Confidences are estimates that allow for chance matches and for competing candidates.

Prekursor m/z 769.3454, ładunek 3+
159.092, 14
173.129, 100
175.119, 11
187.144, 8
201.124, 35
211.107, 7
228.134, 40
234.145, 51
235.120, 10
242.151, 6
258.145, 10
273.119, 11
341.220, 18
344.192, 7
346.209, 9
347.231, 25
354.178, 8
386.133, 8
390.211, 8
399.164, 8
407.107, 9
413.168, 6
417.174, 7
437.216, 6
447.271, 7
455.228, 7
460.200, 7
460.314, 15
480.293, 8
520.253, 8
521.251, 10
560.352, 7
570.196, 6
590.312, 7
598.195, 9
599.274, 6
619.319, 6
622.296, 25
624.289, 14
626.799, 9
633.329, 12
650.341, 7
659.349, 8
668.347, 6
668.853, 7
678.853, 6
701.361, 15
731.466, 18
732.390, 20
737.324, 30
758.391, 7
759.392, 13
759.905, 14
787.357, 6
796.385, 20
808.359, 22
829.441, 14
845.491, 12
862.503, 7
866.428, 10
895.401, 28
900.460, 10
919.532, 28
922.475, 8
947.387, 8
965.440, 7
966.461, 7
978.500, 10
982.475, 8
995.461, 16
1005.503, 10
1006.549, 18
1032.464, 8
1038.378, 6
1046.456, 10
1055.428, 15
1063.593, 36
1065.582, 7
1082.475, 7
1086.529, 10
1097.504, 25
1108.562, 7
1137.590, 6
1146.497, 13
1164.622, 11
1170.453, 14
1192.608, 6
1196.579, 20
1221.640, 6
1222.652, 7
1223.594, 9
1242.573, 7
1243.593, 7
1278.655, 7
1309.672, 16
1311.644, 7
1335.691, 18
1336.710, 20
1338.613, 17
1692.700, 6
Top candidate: IGDPHLVIC(cam)MDC(cam)SADTMTNR
ID confidence: firm
Mods: carbamidomethylation on C9 and carbamidomethylation on C12; Chemical formula: C92H152N28O33S4; Monoisotopic mass: 2304.9959 Da; Matched intensity: 16%; From protein: Adenylate kinase isoenzyme 5 (Ak5, Q920P5); Location: 477-496; Protein's organism: Mus musculus; Neutral mass: 2305.014 Da
Fragment matches: 737.324 -> y6, 895.401 -> y8, 622.296 -> y5, 808.359 -> y7, 1055.428 -> y9, 1170.453 -> y10, 633.329 -> b6, 845.491 -> b8, 175.119 -> y1, 1005.503 -> b9, 258.145 -> a3, 521.251 -> y4, 390.211 -> y3, 520.253 -> b5

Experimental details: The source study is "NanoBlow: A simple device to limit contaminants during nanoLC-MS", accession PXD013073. This sample is of Mus musculus origin. Whole mouse brain lysed in SDC, reduced/alkylated, trypsin digested, HLB-SPE cleanup; Easy-nLC 1000 with 7 cm C18-AQ column, 12 or 120 min gradients, Q Exactive positive mode, top-15 DDA HCD. Sample conditions: material: brain tryptic digest; dose: 100 ng peptide injected. The digest was prepared with trypsin. These are HCD spectra acquired on Q Exactive.